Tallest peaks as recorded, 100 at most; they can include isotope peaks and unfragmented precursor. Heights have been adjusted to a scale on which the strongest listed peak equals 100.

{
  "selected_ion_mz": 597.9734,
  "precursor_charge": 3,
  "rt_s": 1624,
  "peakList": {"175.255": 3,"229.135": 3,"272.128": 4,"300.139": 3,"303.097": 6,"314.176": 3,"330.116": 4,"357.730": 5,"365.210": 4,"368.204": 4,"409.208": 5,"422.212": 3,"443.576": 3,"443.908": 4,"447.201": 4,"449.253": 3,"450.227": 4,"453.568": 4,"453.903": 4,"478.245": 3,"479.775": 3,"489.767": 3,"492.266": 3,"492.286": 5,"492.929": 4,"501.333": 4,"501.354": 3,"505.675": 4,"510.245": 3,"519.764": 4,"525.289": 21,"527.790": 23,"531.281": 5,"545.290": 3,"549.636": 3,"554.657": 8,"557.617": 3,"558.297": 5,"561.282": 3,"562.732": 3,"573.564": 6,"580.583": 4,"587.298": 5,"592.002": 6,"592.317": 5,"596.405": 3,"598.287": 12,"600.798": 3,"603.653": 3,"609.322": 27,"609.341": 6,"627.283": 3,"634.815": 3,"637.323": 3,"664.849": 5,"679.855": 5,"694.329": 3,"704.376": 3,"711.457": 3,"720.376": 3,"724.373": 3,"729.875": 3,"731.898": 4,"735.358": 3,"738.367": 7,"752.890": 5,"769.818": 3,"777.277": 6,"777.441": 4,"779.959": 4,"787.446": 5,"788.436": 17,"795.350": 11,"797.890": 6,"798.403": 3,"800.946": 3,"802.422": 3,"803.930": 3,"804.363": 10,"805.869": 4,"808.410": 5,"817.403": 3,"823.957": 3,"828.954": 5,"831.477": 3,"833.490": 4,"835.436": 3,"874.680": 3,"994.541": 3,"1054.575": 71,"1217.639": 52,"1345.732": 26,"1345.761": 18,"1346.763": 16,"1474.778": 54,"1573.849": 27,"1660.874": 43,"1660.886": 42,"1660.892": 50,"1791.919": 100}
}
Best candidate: MSVEKYPNNPMLGRR
How sure: high
Lower-ranked matches: none found
PTMs: none | Monoisotopic mass: 1790.8920 Da | Mass error: +3.6 ppm
Peak annotations:
| m/z | ion |
|---|---|
| 300.139 | b3-H2O |
| 409.208 | b7-H2O^2 |
| 447.201 | b4 |
| 492.266 | y12^3 |
| 501.333 | y4 |
| 525.289 | y13^3 |
| 527.790 | y9^2 |
| 609.322 | y10^2 |
| 694.329 | b12-NH3^2 |
| 738.367 | b6 |
| 817.403 | b7-H2O |
| 1054.575 | y9 |
| 1217.639 | y10 |
| 1345.732 | y11 |
| 1474.778 | y12 |
| 1573.849 | y13 |
| 1660.874 | y14 |
| 1791.919 | parent |

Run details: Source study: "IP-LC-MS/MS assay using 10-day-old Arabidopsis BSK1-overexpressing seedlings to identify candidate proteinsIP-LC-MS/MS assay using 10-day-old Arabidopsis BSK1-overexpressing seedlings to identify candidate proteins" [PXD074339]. Source species: Arabidopsis thaliana. Proteins were proteolysed with trypsin. Instrument = timsTOF Pro; fragmentation = CID.